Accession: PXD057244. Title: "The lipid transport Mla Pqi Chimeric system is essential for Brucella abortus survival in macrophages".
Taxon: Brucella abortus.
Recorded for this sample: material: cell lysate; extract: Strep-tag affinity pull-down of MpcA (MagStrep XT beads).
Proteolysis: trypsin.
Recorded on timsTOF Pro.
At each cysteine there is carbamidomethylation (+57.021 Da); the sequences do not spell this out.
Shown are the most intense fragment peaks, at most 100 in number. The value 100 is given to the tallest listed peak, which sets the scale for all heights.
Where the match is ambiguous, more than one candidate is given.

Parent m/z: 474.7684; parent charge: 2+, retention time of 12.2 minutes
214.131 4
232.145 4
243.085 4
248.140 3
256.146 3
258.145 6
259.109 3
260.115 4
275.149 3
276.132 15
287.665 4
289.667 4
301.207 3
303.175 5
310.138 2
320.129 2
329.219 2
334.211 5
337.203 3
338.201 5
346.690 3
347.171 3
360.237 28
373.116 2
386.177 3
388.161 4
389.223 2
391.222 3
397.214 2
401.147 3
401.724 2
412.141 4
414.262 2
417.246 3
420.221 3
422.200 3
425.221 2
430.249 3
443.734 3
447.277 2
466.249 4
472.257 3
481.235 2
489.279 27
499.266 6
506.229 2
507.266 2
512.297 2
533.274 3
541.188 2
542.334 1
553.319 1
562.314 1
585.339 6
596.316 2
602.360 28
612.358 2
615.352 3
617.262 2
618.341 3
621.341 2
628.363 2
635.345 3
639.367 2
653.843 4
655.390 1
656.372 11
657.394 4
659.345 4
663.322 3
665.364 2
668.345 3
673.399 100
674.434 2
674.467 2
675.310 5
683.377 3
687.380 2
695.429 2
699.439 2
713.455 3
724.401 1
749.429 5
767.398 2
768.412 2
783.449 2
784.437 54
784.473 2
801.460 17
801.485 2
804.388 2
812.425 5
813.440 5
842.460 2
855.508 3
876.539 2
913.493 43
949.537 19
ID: FQALEKGR - 0.99
Precursor error: +3.6 ppm
Intensity explained: 54%
Protein: Cell division coordinator CpoB (cpoB, Q57BI7)
Position in protein: 84-91
Organism: Brucella abortus
Precursor neutral mass: 947.522 Da
Order not fixed by the main ion series: G7-R8
Interpreted peaks: 214.131: y2-18, 232.145: y2, 248.140: a2, 258.145: EK internal, 259.109: b2-17, 276.132: b2, 337.203: y6(2+), 347.171: b3, 360.237: y3, 466.249: prec-17(2+), 472.257: y4-17, 489.279: y4, 585.339: y5-17, 602.360: y5, 655.390: y6-18, 656.372: y6-17, 673.399: y6, 783.449: y7-18, 784.437: y7-17, 801.460: y7